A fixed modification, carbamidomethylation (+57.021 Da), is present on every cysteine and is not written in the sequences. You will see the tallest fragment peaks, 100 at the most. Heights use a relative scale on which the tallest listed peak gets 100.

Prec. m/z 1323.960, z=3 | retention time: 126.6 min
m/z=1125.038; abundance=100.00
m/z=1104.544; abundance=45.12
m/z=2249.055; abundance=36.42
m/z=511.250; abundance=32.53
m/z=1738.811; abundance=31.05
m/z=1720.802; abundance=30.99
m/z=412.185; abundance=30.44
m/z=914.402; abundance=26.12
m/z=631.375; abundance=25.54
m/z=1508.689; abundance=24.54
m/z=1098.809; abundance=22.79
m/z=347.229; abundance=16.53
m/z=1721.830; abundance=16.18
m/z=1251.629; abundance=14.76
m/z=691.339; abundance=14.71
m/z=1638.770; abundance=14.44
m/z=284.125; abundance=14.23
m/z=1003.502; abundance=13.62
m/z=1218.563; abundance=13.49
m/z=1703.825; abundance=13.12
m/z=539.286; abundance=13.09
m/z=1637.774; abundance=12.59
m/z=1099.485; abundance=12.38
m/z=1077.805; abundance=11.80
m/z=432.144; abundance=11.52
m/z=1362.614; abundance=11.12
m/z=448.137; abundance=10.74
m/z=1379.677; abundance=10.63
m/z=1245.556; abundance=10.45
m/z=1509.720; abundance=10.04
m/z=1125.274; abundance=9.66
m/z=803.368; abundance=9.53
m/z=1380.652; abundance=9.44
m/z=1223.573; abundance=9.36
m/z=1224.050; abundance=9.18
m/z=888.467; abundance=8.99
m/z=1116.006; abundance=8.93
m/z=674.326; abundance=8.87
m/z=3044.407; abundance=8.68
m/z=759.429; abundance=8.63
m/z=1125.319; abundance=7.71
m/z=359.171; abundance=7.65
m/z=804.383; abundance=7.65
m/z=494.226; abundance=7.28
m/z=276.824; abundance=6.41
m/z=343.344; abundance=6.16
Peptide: NTFTQVVQGNEFQN[Deamidated]IPGEQVTEEQFTDEQGNIVTK, probability 0.45; else NTFTQVVQGNEFQ[Deamidated]NIPGEQVTEEQFTDEQGNIVTK, probability 0.25; else NTFTQVVQGNEFQNIPGEQVTEEQFTDEQGNIVTK selected as M+1, probability 0.10; else NTFTQVVQGN[Deamidated]EFQNIPGEQVTEEQFTDEQGNIVTK, probability 0.05
Measured neutral mass: 3968.858 Da
Ion assignments for the first candidate: 347.229 -> y3+, 631.375 -> y6+, 759.429 -> y7+, 888.467 -> y8+, 1003.502 -> y9+, 1104.544 -> y10+, 1251.629 -> y11+, 1379.677 -> y12+, 1637.774 -> y14+, 1738.811 -> y15+, 2249.055 -> y20+, 1125.038 -> y20++, 691.339 -> b6+, 1218.563 -> b11+, 1721.830 -> b15+, 1720.802 -> y15-H2O+, 1116.006 -> y20-H2O++, 674.326 -> b6-NH3+, 1703.825 -> b15-H2O+, 284.125 -> internal PGE, 412.185 -> internal PGEQ, 511.250 -> internal PGEQV, 1638.770 -> y14+ M+1

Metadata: This one is from Homo sapiens. The digestion used trypsin. The fragments were produced by HCD.